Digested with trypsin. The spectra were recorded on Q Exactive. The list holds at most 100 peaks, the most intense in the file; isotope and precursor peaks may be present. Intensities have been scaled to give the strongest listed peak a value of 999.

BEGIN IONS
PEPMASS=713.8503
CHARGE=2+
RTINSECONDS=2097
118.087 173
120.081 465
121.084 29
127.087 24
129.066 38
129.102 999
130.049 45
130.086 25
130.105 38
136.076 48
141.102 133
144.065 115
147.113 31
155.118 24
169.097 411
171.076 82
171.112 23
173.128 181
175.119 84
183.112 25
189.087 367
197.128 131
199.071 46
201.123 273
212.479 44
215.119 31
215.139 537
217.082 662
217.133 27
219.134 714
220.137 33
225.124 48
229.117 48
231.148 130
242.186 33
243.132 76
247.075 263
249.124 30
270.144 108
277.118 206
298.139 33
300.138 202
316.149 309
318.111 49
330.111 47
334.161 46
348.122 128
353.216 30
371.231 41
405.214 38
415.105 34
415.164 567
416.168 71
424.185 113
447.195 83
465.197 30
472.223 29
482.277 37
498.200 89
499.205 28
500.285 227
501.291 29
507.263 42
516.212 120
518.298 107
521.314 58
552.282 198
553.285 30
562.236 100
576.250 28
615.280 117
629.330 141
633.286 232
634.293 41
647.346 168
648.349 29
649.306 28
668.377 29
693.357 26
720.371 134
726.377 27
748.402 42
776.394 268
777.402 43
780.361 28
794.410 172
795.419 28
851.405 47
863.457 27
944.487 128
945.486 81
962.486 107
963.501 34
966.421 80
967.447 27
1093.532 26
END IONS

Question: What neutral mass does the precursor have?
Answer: The value is 1425.686 Da, the product of (m/z − 1.00728) and 2.

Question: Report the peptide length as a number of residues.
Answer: A total of 12 residues.

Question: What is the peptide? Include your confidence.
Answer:
  EIKFEFPAMDTV: 99%

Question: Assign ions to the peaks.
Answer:
219.13  y2+
415.16  internal-PAMD
215.14  a2+
120.08  F immonium
316.15  y3-H2O+
201.12  y2-H2O+
776.39  b6-H2O+
633.29  y6+
500.29  b4-H2O+
300.14  internal-PAM
552.28  internal-KFEF
118.09  y1+
794.41  b6+
647.35  b5+
629.33  b5-H2O+
944.49  b8-H2O+
348.12  internal-MDT
516.21  internal-PAMDT
615.28  y6-H2O+
424.19  internal-FEF
962.49  b8+
518.30  b4+
447.20  y4-H2O+
945.49  b8-H2O+ iso1
243.13  b2+
416.17  internal-PAMD iso1
318.11  internal-AMD
225.12  b2-H2O+
330.11  internal-MDT-H2O
334.16  y3+
777.40  b6-H2O+ iso1
371.23  b3+
634.29  y6+ iso1
405.21  internal-KFE
220.14  y2+ iso1
353.22  b3-H2O+
465.20  y4+
553.29  internal-KFEF iso1
121.08  F immonium iso1
501.29  b4-H2O+ iso1
648.35  b5+ iso1
795.42  b6+ iso1
780.36  y7+
1093.53  b9+

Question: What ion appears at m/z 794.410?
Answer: The peak at m/z 794.410 is b6+: the first 6 residues (EIKFEF), charge 1+.

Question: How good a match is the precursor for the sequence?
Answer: Taking 713.8498 as the calculated m/z, the error equals +0.7 ppm.

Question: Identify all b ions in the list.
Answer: b2, b3, b4, b5, b6, b8 and b9.

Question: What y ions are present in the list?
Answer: y1, y2, y3, y4, y6 and y7.